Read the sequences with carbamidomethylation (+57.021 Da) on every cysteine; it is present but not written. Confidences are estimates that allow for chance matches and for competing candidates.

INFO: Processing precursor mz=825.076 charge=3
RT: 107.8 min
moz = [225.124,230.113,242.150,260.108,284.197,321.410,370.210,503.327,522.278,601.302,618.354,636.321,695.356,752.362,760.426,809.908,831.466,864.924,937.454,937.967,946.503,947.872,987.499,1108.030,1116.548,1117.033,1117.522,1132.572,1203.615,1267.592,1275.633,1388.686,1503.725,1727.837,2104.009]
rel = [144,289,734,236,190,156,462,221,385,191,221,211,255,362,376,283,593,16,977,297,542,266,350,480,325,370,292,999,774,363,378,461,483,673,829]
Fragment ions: {"225.124": "b(2)-NH3", "242.150": "b(2)", "260.108": "QM internal", "370.210": "b(3)", "503.327": "y(4)", "618.354": "y(5)", "752.362": "y(14)++", "760.426": "y(7)", "831.466": "y(8)", "937.454": "y(17)++", "946.503": "y(9)", "1108.030": "y(20)-NH3++", "1116.548": "y(20)++", "1132.572": "y(10)", "1203.615": "y(11)", "1388.686": "y(13)", "1503.725": "y(14)", "1727.837": "y(16)-NH3", "2104.009": "y(19)"}
Possible sequences:
* LQQMVEQLDNAAWDAAADTVRK (confidence 99%)
Molecular formula: C105H169N31O36S
Order taken from the database: L1-Q2, M4-V5, E6-L8, N10-A11, T19-K22

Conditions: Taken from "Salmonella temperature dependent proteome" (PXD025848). Species: Salmonella enterica subsp. enterica serovar Typhimurium str. 14028S. Sample conditions: strain: 14028s (NCTC 12023); genotype: wild type; material: whole cell lysate; treatment: growth temperature 20 °C; medium: LB medium. The peptides result from digestion with trypsin. Source instrument: Q Exactive.